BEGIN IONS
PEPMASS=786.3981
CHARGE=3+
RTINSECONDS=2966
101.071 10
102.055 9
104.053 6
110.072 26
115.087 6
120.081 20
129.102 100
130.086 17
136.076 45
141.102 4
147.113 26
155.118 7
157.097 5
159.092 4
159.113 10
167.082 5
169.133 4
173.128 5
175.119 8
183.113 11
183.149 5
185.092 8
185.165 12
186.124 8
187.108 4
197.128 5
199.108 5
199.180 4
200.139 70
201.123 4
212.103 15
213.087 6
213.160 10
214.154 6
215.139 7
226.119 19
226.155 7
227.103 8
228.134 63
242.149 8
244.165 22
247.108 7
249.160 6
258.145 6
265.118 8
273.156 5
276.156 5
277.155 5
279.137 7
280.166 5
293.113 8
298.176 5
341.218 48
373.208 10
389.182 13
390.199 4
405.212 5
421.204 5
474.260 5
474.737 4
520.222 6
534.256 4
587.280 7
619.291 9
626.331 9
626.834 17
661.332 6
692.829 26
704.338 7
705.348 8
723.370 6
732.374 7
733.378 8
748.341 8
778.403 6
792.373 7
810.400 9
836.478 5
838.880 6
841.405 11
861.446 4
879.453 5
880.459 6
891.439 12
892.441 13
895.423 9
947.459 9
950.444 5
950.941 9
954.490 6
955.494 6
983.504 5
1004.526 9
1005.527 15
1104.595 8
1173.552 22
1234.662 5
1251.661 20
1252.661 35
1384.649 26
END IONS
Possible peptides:
#1 NILVQLYEPNPEHSGYLNEK	99%
Mods: none
Molecular formula: C106H161N27O34
Theoretical neutral mass: 2356.1699 Da
Share of listed intensity explained: 49%
Cleavages seen: 12 of 19
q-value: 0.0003
Neutral mass: 2356.172 Da
Order not fixed by the main ion series: N1-I2, V4-Q5, Y7-E8, P9-N10, P11-E12, G15-L17
Marked peaks: 147.113 = y1, 276.156 = y2, 390.199 = y3, 723.370 = y6, 810.400 = y7, 947.459 = y8, 1173.552 = y10, 587.280 = y10^2, 1384.649 = y12, 692.829 = y12^2, 838.880 = y14^2, 895.423 = y15^2, 228.134 = b2, 341.218 = b3, 129.102 = y1-H2O, 130.086 = y1-NH3, 258.145 = y2-H2O, 748.341 = y13-H2O^2, 950.444 = y16-H2O^2, 950.941 = y16-NH3^2, 200.139 = a2, 405.212 = int(QLY), 534.256 = int(QLYE), 101.071 = Q immonium, 102.055 = E immonium, 110.072 = H immonium, 136.076 = Y immonium

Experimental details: Proteins were proteolysed with trypsin. MS/MS acquired on Q Exactive HF-X.